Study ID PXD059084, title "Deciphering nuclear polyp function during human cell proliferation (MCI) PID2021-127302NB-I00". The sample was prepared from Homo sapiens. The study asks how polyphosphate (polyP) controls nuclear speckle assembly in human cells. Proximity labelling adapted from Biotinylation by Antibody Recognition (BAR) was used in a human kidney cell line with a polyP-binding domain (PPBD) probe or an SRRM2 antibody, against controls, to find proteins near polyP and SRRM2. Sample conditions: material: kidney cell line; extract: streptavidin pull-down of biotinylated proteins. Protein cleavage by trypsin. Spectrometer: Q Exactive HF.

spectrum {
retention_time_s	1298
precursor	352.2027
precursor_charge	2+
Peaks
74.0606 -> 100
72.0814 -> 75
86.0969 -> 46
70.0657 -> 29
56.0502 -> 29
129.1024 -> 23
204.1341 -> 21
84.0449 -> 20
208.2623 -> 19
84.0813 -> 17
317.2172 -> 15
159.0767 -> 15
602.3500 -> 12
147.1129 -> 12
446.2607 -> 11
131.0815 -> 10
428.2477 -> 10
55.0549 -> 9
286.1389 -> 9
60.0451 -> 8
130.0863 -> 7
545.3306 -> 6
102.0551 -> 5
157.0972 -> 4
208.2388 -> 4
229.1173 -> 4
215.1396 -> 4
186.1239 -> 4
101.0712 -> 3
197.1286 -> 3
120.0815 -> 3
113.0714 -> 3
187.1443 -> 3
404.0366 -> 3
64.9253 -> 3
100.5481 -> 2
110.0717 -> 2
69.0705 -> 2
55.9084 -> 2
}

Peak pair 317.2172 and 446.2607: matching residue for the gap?
gap=129.0435; residue=glutamate (E); residue mass=129.0426

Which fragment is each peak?
72.0814 V immonium
74.0606 a1
84.0449 E-18 immonium
84.0813 K-17 immonium
86.0969 L/I immonium
102.0551 E immonium
129.1024 y1-18
130.0863 y1-17
131.0815 a2
147.1129 y1
157.0972 internal-GV
159.0767 b2
186.1239 y2-18
204.1341 y2
229.1173 internal-VE
286.1389 internal-GVE
317.2172 y3
428.2477 y4-18
446.2607 y4
545.3306 y5
602.3500 y6

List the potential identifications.
TGVELGK, high, 90%

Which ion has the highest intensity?
The ion a1 gives the peak at m/z 74.0606; it corresponds to the first residue (T), charge 1+, minus CO.

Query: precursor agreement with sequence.
theoretical_mz=352.2029; error=-0.5 ppm.